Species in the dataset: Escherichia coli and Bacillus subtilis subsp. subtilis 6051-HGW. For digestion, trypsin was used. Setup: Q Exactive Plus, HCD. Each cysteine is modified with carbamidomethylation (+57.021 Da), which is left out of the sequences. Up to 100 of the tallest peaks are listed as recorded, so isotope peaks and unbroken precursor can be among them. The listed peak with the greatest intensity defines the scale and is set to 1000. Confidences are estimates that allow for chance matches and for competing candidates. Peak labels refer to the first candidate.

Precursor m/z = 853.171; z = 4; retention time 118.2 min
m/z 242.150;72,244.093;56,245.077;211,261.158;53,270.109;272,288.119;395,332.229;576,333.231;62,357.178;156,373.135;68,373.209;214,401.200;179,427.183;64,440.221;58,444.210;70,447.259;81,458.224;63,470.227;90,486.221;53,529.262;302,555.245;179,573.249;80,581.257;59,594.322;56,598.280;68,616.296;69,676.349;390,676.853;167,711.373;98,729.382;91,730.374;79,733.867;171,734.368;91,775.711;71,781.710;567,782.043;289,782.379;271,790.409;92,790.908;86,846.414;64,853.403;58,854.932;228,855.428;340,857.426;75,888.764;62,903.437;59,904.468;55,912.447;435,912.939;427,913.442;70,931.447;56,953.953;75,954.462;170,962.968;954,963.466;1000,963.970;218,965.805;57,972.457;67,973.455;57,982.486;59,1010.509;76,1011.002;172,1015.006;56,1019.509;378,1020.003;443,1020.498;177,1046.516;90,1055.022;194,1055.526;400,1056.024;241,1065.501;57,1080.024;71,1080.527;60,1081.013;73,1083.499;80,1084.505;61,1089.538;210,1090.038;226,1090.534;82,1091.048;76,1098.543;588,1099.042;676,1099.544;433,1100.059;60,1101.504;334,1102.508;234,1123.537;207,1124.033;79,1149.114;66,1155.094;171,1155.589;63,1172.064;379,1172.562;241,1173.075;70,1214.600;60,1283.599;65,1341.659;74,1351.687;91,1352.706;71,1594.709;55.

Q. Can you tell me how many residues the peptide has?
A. Length: 31 residues.

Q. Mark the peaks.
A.
ion	m/z
y3 +GKK	332.229
y4 +N[Deamidated]	447.259
y5 +F	594.322
y12	1351.687
y12++	676.349
y13++ +D	733.867
y14++ +I	790.409
y15++ +E	854.932
y16++ +D	912.447
y17++ +T	962.968
y18++ +L	1019.509
y19++ +A	1055.022
y20++ +S	1098.543
y21++ +I	1155.094
b3 +ATD	288.119
b4 +L	401.200
b5 +Q	529.262
b6 +S	616.296
b7 +I	729.382
b8 +Q	857.426
b9 +D	972.457
b10 +E	1101.504
b11 +I	1214.600
y15-NH3++	846.414
y16-H2O++	903.437
y17-H2O++	953.953
y18-H2O++	1010.509
y18-NH3++	1011.002
y19-NH3++	1046.516
y20-H2O++	1089.538
b3-H2O	270.109
b6-H2O	598.280
b7-H2O	711.373
b9-H2O	954.462
b10-H2O	1083.499
b12-H2O	1283.599
a4	373.209
internal LQ	242.150
internal QD	244.093
internal DE	245.077
internal DLQ	357.178
internal QDE	373.135
internal DLQS	444.210
internal TDLQ	458.224
internal IQDE	486.221
y3 13C	333.231
y12++ 13C	676.853
y13++ 13C	734.368
y14++ 13C	790.908
y15++ 13C	855.428
y17++ 13C	963.466
y17++ 13C2	963.970
b9 13C	973.455
y18++ 13C	1020.003
y18++ 13C2	1020.498
y19++ 13C	1055.526
y19++ 13C2	1056.024
b10-H2O 13C	1084.505
y20-H2O++ 13C	1090.038
y20-H2O++ 13C2	1090.534
y20++ 13C	1099.042
y20++ 13C2	1099.544
b10 13C	1102.508
y21++ 13C	1155.589

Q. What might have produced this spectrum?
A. {"ATDLQSIQDEISALTDEIDGISNRTEFN[Deamidated]GKK": 0.98}

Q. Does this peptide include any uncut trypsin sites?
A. Yes: after R24 and K30 (2 in all).

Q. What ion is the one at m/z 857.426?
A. The m/z 857.426 peak is b8, meaning the first 8 residues (ATDLQSIQ), charge 1+.

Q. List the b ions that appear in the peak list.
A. b3, b4, b5, b6, b7, b8, b9, b10 and b11.